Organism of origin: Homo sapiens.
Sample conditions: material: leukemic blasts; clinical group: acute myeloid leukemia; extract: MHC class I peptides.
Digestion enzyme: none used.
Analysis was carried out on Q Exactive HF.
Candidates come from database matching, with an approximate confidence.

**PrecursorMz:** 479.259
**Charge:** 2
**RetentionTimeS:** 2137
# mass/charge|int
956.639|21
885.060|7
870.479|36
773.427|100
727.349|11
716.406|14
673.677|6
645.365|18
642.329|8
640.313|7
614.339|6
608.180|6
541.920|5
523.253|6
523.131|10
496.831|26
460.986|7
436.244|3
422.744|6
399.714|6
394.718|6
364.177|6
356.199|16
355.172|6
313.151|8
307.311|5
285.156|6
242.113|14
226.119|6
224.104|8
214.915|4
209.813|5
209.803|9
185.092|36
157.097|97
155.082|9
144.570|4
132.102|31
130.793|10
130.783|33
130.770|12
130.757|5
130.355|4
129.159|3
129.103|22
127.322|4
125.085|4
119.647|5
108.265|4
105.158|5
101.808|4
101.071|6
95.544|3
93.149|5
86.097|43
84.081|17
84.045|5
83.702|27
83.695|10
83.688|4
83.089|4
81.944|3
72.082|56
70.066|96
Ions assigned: y1 +L = 132.102 | y6 = 645.365 | y7 +A = 716.406 | y8 +G = 773.427 | y9 +P = 870.479 | b2 +SP = 185.092 | b3 +G = 242.113 | b4 +A = 313.151 | b7 +GRN = 640.313 | b8 +S = 727.349 | b8^2+ = 364.177 | b3-H2O = 224.104 | b8-H2O^2+ = 355.172 | a2 = 157.097 | a4 = 285.156 | int PG = 155.082 | int PGA = 226.119 | imm P = 70.066 | imm V = 72.082 | imm L/I = 86.097
Likeliest peptide: SPGAGRNSVL (99%)
Modifications: none | Monoisotopic mass: 956.5039 Da | Intensity explained: 62% | Source protein: Interleukin-17 receptor A (IL17RA, Q96F46) | Position in protein: 708-717 | Neutral mass: 956.503 Da